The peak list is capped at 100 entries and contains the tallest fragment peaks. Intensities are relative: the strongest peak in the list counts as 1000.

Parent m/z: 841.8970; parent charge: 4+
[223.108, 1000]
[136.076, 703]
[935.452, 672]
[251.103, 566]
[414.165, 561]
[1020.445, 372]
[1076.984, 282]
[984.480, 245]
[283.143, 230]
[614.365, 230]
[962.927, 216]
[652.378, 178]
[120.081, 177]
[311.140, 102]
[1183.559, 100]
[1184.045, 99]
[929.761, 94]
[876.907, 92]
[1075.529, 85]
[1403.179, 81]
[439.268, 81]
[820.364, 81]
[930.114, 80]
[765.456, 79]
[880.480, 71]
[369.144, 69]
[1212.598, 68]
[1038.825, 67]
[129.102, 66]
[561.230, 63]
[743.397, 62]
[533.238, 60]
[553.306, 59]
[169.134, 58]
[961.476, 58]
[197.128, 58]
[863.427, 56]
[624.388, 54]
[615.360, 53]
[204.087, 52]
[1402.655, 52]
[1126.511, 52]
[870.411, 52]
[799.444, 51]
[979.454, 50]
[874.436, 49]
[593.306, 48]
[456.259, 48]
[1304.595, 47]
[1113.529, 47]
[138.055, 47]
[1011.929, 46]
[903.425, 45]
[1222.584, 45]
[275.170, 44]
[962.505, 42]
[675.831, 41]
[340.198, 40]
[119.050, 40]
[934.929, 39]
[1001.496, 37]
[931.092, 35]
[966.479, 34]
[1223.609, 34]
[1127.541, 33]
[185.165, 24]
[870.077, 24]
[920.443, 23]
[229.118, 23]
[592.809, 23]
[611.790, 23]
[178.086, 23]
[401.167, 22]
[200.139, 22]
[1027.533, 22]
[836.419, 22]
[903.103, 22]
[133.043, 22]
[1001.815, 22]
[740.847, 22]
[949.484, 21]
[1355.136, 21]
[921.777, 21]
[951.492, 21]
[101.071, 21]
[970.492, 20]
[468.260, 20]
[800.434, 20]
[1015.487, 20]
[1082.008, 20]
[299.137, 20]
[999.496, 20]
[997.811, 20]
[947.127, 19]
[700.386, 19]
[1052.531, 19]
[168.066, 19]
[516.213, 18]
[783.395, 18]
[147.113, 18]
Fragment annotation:
imm. Q	101.071
imm. F	120.081
imm. C(cam)	133.043
imm. Y	136.076
PV-CO internal	169.134
PV internal	197.128
a2	223.108
ID internal	229.118
b2	251.103
YF-CO internal	283.143
YF internal	311.140
PNK internal	340.198
IDGD internal	401.167
b3	414.165
PVKN internal	439.268
PNKQ internal	468.260
a4	533.238
b4	561.230
b13-H2O(2+)	740.847
y22(3+)	870.077
y22(3+) iso1	870.411
y23(3+)	903.103
y24(3+)	935.452
y8-H2O	970.492
y25(3+)	984.480
b8	999.496
y26(3+)	1038.825
y9	1075.529
y20(2+)	1183.559
y22(2+)	1304.595
y24(2+)	1402.655
Possible sequences:
1. SYYFPVKNVIDGDLC[+57.0215]EQFNSMEPNKQKN | good, 85%
2. another sequence or form | speculative, 15%
Chemical formula: C148H222N38O48S2 | Intensity explained: 57% | Source protein: Splicing factor 3B subunit 3 (SF3B3, Q15393) | Organism: Homo sapiens | Neutral mass: 3363.559 Da | Order taken from the database: S1-Y2, K7-N8, V9-N19, S20-N28

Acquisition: The sample was prepared from Homo sapiens. Conditions of this sample: strain: Jurkat; extract: K-GG peptide immunoprecipitation; method: SILAC triple labelling (light/medium/heavy), basic reversed-phase fractionation; fraction: basic reversed-phase fraction 6. Tandem mass spectra were obtained by HCD.